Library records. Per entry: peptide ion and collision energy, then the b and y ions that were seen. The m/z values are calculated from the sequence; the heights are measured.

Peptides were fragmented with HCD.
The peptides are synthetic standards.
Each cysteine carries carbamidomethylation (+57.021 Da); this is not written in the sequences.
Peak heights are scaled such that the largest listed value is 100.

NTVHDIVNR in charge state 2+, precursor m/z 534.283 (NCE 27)
175.119, 8 = y1 / 216.098, 26 = b2 / 289.162, 6 = y2 /
315.166, 8 = b3 / 377.204, 63 = y6^2+ / 388.230, 8 = y3 /
426.738, 38 = y7^2+ / 452.225, 11 = b4 / 477.262, 18 = y8^2+ /
501.314, 17 = y4 / 567.252, 8 = b5 / 616.341, 48 = y5 /
680.336, 4 = b6 / 753.400, 100 = y6 / 779.405, 3 = b7 /
852.469, 28 = y7 / 893.448, 2 = b8

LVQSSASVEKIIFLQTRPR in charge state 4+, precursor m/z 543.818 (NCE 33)
175.119, 15 = y1 / 213.160, 100 = b2 / 272.172, 9 = y2 /
341.218, 15 = b3 / 459.269, 18 = y7^2+ / 500.640, 6 = y12^3+ /
515.811, 25 = y8^2+ / 529.651, 22 = y13^3+ / 553.330, 23 = y14^3+ /
572.353, 31 = y9^2+ / 582.340, 38 = y15^3+ / 611.351, 62 = y16^3+ /
636.401, 43 = y10^2+ / 654.037, 8 = y17^3+ / 657.379, 7 = y5 /
687.060, 5 = y18^3+ / 700.922, 56 = y11^2+ / 750.456, 35 = y12^2+ /
793.972, 57 = y13^2+ / 829.491, 32 = y14^2+ / 872.996, 46 = b16^2+ /
873.007, 46 = y15^2+ / 916.523, 60 = y16^2+ / 917.532, 40 = y7

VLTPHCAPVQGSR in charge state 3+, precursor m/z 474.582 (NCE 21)
213.160, 28 = b2 / 224.119, 2 = y4^2+ / 314.207, 5 = b3 /
319.172, 9 = y3 / 322.180, 11 = y6^2+ / 390.197, 4 = b7^2+ /
437.714, 1 = y8^2+ / 438.723, 5 = b8^2+ / 447.231, 20 = y4 /
488.258, 3 = b9^2+ / 506.243, 60 = y9^2+ / 546.299, 3 = y5 /
552.287, 2 = b10^2+ / 554.769, 34 = y10^2+ / 605.293, 100 = y11^2+ /
643.352, 15 = y6 / 661.835, 30 = y12^2+ / 714.389, 3 = y7 /
779.387, 6 = b7 / 874.420, 3 = y8 / 975.508, 2 = b9

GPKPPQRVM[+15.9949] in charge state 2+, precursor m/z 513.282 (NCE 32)
155.081, 27 = b2 / 166.053, 4 = y1 / 283.176, 14 = b3 /
323.671, 3 = y5^2+ / 372.197, 19 = y6^2+ / 380.229, 5 = b4 /
381.224, 1 = b7^2+ / 430.759, 2 = b8^2+ / 436.245, 3 = y7^2+ /
549.281, 1 = y4 / 646.334, 21 = y5 / 743.387, 100 = y6 /
871.482, 7 = y7

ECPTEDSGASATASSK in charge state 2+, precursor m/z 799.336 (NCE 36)
147.113, 11 = y1 / 234.145, 19 = y2 / 290.081, 78 = b2 /
321.177, 61 = y3 / 392.214, 54 = y4 / 493.262, 50 = y5 /
564.299, 41 = y6 / 651.331, 57 = y7 / 654.799, 41 = y14^2+ /
722.368, 40 = y8 / 779.389, 77 = y9 / 866.421, 100 = y10 /
981.448, 86 = y11 / 1110.491, 97 = y12 / 1211.539, 52 = y13 /
1308.591, 79 = y14

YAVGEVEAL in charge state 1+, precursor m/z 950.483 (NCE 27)
132.102, 4 = y1 / 203.139, 5 = y2 / 235.108, 19 = b2 /
332.182, 7 = y3 / 334.176, 18 = b3 / 391.198, 12 = b4 /
431.250, 9 = y4 / 520.240, 100 = b5 / 617.314, 9 = y6 /
619.309, 65 = b6 / 716.383, 26 = y7 / 748.351, 56 = b7 /
819.388, 52 = b8

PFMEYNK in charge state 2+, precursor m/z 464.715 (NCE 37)
147.113, 43 = y1 / 245.128, 90 = b2 / 261.156, 100 = y2 /
376.169, 22 = b3 / 424.219, 65 = y3 / 505.212, 19 = b4 /
553.262, 27 = y4 / 668.275, 3 = b5 / 684.302, 37 = y5 /
831.371, 28 = y6